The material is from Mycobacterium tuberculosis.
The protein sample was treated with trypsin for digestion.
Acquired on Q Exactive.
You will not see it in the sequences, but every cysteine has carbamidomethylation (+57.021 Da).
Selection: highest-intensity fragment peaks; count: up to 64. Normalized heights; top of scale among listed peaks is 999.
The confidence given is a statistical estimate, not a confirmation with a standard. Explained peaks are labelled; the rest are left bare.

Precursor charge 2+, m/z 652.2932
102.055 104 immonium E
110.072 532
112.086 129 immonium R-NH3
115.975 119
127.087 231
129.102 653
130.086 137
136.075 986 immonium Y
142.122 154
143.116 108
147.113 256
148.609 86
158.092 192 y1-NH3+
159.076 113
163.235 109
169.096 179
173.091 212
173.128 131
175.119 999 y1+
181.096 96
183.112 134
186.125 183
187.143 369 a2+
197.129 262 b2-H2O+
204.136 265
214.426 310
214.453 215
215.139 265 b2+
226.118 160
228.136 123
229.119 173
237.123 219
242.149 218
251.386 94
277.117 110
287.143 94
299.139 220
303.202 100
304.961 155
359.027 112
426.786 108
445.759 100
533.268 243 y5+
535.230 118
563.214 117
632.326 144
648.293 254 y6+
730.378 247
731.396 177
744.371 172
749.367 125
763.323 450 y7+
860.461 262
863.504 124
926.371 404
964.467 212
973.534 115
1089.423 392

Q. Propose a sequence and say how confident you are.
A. ITYYDDATGER
Probability correct: 0.99

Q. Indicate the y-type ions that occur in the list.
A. y1, y5, y6 and y7.

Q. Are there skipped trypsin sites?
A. No, none.

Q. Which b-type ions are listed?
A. b2.